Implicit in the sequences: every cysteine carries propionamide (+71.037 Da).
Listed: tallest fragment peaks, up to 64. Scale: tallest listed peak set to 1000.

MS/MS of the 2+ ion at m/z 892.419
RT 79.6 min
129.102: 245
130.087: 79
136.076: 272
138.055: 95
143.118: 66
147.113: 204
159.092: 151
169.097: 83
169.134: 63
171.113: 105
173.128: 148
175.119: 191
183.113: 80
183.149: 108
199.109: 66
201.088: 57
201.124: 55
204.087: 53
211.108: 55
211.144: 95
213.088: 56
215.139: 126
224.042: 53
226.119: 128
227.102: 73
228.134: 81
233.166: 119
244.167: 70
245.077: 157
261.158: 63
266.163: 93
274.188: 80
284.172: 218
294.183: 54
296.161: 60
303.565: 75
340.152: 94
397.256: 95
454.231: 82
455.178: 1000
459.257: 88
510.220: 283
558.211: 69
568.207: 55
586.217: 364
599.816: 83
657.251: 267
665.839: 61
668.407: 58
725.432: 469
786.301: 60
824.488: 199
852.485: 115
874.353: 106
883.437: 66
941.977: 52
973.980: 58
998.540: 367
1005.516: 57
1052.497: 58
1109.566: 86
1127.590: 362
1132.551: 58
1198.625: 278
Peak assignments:
147.113: y1 +K
284.172: y2 +H
397.256: y3 +L
668.407: y6 +SAL
725.432: y7 +G
998.540: y9 +CV
1127.590: y10 +E
1198.625: y11 +A
599.816: y11²⁺
211.108: b2 +(-17.03)-QV
340.152: b3 +E
455.178: b4 +D
586.217: b5 +M
657.251: b6 +A
786.301: b7 +E
129.102: y1-H2O
130.087: y1-NH3
266.163: y2-H2O
568.207: b5-H2O
183.113: a2
201.088: internal-AE
245.077: internal-ED
Interpretation: (-17.03)-QVEDMAECVGSALLHK, probability 0.99
Molecular formula: C75H122N20O26S2 | Intensity explained: 54% | Cleavages seen: 11 of 15 | Organism: Bos taurus | Neutral mass: 1782.823 Da | Residues the ladder does not order: Q1-V2, C8-V9, S11-L13

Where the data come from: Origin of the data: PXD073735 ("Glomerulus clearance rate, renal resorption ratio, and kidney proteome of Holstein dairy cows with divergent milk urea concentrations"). Sampled organism(s): Bos taurus. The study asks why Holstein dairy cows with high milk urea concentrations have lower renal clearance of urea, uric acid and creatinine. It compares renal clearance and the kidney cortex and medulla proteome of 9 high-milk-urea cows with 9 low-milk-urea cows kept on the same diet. Conditions of this sample: strain: German Holstein; material: kidney cortex and medulla; medium: total mixed ration, 15% crude protein. Enzyme: trypsin. Spectra were acquired on Q Exactive HF.